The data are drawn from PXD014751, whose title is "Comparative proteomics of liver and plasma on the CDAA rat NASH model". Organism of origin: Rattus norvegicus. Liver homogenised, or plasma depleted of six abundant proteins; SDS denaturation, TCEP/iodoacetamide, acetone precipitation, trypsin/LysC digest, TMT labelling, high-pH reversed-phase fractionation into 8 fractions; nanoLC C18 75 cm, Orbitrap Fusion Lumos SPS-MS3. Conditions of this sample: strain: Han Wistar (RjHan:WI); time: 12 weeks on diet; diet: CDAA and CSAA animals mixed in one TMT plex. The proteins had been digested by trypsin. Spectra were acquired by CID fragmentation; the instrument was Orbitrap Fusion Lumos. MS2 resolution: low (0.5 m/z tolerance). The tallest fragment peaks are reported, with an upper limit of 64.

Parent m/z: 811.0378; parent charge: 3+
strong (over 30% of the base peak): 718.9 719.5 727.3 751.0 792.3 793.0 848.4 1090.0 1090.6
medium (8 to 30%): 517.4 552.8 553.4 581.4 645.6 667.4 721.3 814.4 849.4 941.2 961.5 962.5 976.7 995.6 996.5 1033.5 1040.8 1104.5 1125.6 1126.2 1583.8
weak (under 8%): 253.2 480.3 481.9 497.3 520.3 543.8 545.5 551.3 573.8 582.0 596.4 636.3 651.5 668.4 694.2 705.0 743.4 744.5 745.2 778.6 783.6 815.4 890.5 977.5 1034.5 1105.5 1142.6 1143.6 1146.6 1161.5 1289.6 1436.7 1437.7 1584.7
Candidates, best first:
- (tmt)-LC(cam)GGDDDAAGQFFPEAAQVAY: high
Mods: a TMT 6/10/11-plex tag on the N-terminus and carbamidomethylation on C2
Calculated monoisotopic mass: 2430.1001 Da
Precursor neutral mass: 2430.092 Da
Termini: one end was not made by the enzyme
Marked peaks: 253.2 [y2] | 480.3 [y4] | 517.4 [b8(2+)] | 551.3 [y5] | 552.8 [b9(2+)] | 581.4 [b10(2+)] | 636.3 [b11-H2O(2+)] | 645.6 [b11(2+)] | 718.9 [b12(2+)] | 792.3 [b13(2+)] | 848.4 [y8] | 849.4 [y8 M+1] | 941.2 [b16(2+)] | 976.7 [b17(2+)] | 995.6 [y9] | 996.5 [y9 M+1] | 1033.5 [b8] | 1034.5 [b8 M+1] | 1040.8 [b18(2+)] | 1090.0 [b19(2+)] | 1104.5 [b9] | 1105.5 [b9 M+1] | 1125.6 [b20(2+) or y10-NH3] | 1142.6 [y10] | 1161.5 [b10] | 1289.6 [b11] | 1436.7 [b12] | 1437.7 [b12 M+1] | 1583.8 [b13]